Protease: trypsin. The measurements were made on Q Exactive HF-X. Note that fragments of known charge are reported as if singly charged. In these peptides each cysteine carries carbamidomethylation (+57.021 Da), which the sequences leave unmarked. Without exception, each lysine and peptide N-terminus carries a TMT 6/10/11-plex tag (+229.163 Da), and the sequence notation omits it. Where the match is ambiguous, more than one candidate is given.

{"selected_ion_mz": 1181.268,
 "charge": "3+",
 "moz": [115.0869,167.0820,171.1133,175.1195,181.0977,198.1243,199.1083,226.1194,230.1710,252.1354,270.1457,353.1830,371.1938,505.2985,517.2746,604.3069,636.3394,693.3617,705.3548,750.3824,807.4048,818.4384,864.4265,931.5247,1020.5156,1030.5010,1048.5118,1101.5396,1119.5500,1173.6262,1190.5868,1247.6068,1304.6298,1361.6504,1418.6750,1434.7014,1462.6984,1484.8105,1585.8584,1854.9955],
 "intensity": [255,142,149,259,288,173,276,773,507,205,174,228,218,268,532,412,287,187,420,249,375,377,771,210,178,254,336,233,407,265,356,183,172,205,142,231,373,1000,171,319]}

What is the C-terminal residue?
R, that is, arginine.

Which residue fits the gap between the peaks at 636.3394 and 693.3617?
The distance between the peaks is 57.0223, which fits the residue mass of glycine (G), 57.0215.

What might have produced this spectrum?
FGAMGGGGPSAAGGGTPQPTATPTLNQLLTSPSSAR
Certainty: 0.99

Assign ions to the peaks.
{"171.1133": "TP-CO internal", "175.1195": "y1", "181.0977": "TP-H2O internal", "198.1243": "PQ-CO internal", "199.1083": "TP internal", "226.1194": "PQ internal", "230.1710": "tag ion", "252.1354": "PTA-H2O internal", "270.1457": "PTA internal", "353.1830": "y7++", "371.1938": "PTAT internal", "505.2985": "b3", "517.2746": "y5", "604.3069": "y6", "636.3394": "b4", "693.3617": "b5", "705.3548": "y7", "750.3824": "b6", "807.4048": "b7", "818.4384": "y8", "864.4265": "b8", "931.5247": "y9", "1020.5156": "a10", "1030.5010": "b10-H2O", "1048.5118": "b10", "1101.5396": "b11-H2O", "1119.5500": "b11", "1173.6262": "y11", "1190.5868": "b12", "1247.6068": "b13", "1304.6298": "b14", "1361.6504": "b15", "1434.7014": "a16", "1462.6984": "b16", "1484.8105": "y14", "1585.8584": "y15", "1854.9955": "y18"}

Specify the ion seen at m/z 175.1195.
The peak at m/z 175.1195 is the ion y1, which here means the last residue (R), charge 1+.

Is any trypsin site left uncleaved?
None.